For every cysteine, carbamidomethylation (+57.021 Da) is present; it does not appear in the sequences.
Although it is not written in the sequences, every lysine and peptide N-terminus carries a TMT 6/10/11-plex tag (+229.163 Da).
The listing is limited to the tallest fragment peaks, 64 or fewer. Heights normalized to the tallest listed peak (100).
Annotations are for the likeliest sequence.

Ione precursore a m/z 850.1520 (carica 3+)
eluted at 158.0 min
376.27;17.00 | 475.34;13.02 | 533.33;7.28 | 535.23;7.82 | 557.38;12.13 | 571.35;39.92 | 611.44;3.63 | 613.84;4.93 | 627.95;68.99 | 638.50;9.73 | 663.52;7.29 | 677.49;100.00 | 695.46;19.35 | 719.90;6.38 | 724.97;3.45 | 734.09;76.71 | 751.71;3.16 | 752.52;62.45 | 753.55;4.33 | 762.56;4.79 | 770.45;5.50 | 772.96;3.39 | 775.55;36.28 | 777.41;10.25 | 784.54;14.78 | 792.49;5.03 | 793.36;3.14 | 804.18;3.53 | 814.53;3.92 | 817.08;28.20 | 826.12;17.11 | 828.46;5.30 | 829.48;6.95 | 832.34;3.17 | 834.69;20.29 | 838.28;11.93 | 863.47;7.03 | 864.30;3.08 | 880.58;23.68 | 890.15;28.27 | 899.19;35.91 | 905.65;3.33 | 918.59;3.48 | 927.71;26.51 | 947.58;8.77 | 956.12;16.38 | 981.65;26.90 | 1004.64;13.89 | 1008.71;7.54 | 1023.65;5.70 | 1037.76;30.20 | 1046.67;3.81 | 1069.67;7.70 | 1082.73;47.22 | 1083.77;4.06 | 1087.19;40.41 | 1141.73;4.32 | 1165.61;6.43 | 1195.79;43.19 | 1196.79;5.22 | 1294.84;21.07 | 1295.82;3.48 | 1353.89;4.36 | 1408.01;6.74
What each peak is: y1 (376.27), y2 (475.34), b3 (533.33), b9++ (571.35), b10++ (627.95), y3 (638.50), b11++ or y4-H2O (677.49), y4 (695.46), b12-H2O++ (724.97), b12++ (734.09), y5 (752.52), y5 isotope (753.55), y12++ (772.96), b13-H2O++ (775.55), b13++ (784.54), y13-H2O++ (792.49), b14-H2O++ (826.12), y6-NH3 (863.47), y6-NH3 isotope (864.30), y6 (880.58), b15-H2O++ (890.15), b15++ (899.19), b16-H2O++ (918.59), b16++ (927.71), b7 (947.58), b17++ (956.12), y7 (981.65), b8 (1004.64), y17++ (1008.71), b18++ (1037.76), y8 (1082.73), y8 isotope (1083.77), b19++ (1087.19), b9 (1141.73), y9 (1195.79), y9 isotope (1196.79), y10 (1294.84), y10 isotope (1295.82), b11 (1353.89), y11 (1408.01)
Assignment: TSDISTLGHLVITTQGGYVK
Confidence in the match: very high
Chemical formula: C108[13C]8H192N26[15N]2O35; Monoisotopic mass: 2547.4314 Da; Error: +1.1 ppm; Matched intensity: 84%; Species: Homo sapiens; Measured neutral mass: 2547.434 Da; Stretches of unproven order: T1-D3, I4-L7

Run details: Derived from Homo sapiens. Experimental condition: run type: fraction series; strain: Jurkat; material: cells; health: T-cell acute lymphoblastic leukemia cell line; time: 4 hours; tmt channels: vehicle (DMSO) x3, ALV1 1 µM, ALV2 1 µM; fraction: 12. Proteolysis: trypsin. Fragmentation was carried out by CID, with Orbitrap Fusion Lumos as the instrument. MS2 resolution: low (0.5 m/z tolerance).